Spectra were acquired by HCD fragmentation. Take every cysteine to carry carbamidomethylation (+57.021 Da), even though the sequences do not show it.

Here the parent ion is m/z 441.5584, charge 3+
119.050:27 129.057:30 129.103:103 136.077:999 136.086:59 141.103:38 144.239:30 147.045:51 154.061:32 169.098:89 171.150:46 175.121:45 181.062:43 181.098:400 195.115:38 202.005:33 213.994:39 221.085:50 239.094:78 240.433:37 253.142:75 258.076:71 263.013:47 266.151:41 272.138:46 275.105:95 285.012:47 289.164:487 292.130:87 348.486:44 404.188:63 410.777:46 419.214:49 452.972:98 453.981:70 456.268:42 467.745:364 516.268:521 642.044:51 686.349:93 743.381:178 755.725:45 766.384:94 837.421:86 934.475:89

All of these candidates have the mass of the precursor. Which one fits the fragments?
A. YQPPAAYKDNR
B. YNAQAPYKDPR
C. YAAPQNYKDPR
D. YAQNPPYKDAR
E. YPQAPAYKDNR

A
In terms of matched b and y ions, the counts are 10 for A, 1 for B, 1 for C, 2 for D and 6 for E.

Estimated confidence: firm
Peak labels: 175.121 = y_1, 289.164 = y_2, 404.188 = y_3, 766.384 = y_6, 837.421 = y_7, 419.214 = y_7 2+, 934.475 = y_8, 467.745 = y_8 2+, 516.268 = y_9 2+, 292.130 = b_2, 272.138 = y_2-NH3, 275.105 = b_2-NH3, 141.103 = internal PA-CO, 169.098 = internal PA, 195.115 = internal PP, 266.151 = internal PPA, 136.077 = Y immonium